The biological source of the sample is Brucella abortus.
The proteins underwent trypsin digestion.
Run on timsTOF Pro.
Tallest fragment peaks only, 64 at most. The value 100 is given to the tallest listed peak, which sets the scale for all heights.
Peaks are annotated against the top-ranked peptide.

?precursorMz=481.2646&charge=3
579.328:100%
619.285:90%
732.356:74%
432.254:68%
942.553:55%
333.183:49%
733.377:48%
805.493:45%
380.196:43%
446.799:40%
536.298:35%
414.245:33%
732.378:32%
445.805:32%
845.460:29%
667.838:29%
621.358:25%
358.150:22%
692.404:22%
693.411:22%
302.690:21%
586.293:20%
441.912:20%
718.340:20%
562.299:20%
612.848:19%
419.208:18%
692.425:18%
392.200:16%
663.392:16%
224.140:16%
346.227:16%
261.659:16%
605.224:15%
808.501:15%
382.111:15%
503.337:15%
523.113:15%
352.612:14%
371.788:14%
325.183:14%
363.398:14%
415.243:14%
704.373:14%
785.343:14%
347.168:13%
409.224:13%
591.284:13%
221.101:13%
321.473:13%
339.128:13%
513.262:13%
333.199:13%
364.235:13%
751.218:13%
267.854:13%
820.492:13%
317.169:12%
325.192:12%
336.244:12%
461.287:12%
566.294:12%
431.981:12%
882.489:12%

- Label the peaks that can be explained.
  333.183,y3
364.235,int. HLI
414.245,y4-H2O
432.254,y4
536.298,y9++
562.299,y5-NH3
579.328,y5
612.848,y11-NH3++
619.285,b6-H2O
621.358,y11++
692.404,y6
732.378,b7-H2O
805.493,y7
845.460,b8-H2O
942.553,y8

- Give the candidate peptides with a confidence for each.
  EAGIEHLIFVTGR, high

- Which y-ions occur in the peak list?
  y3, y4, y5, y6, y7, y8, y9 and y11.